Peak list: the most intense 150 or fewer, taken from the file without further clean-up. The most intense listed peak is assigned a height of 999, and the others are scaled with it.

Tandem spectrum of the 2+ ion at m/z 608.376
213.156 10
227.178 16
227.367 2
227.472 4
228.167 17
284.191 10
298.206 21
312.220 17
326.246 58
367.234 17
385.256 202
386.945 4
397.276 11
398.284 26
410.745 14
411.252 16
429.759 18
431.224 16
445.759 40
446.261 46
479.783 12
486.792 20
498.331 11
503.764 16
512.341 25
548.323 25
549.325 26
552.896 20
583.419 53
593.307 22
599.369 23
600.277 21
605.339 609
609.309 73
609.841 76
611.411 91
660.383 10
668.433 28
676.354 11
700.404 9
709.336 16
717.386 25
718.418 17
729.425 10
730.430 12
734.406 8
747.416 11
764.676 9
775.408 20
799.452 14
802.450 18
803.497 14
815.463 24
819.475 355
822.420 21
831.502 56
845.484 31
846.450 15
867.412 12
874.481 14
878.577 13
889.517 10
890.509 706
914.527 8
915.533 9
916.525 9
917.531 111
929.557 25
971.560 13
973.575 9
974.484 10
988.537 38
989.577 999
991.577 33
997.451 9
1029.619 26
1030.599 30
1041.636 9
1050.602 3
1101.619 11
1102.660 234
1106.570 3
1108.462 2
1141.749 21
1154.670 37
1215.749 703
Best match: ILVAK[hydroxyisobutyryl]GYPLR
Posterior probability: 90%
Next best: n/a
Modifications: hydroxyisobutyrylation on K5
Molecular formula: C58H98N14O14
Calculated mass: 1214.7387 Da
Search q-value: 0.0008
From protein: Propionyl-CoA carboxylase alpha chain, mitochondrial (Pcca, Q91ZA3)
Protein's organism: Mus musculus
Specificity: one end was not made by the enzyme
Ions assigned: 385.26 y3, 548.32 y4, 605.34 y5, 819.48 y6, 890.51 y7, 445.76 y7^2, 989.58 y8, 1102.66 y9, 227.18 b2, 326.25 b3, 397.28 b4, 611.41 b5, 668.43 b6, 831.50 b7, 1041.64 b9, 802.45 y6-17, 583.42 a5, 599.37 precursor-18^2, 1215.75 precursor, 498.33 int(LVAK[hydroxyisobutyryl])

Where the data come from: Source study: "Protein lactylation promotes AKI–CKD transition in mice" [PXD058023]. Sampled organism(s): Mus musculus. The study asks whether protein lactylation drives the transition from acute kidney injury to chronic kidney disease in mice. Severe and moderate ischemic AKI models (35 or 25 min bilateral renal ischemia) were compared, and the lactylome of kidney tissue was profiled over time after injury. The sample: material: kidney. For digestion, trypsin was used. The experiment used timsTOF Pro as its mass spectrometer. Fragment peaks have been charge-reduced to 1+ wherever their charge could be determined.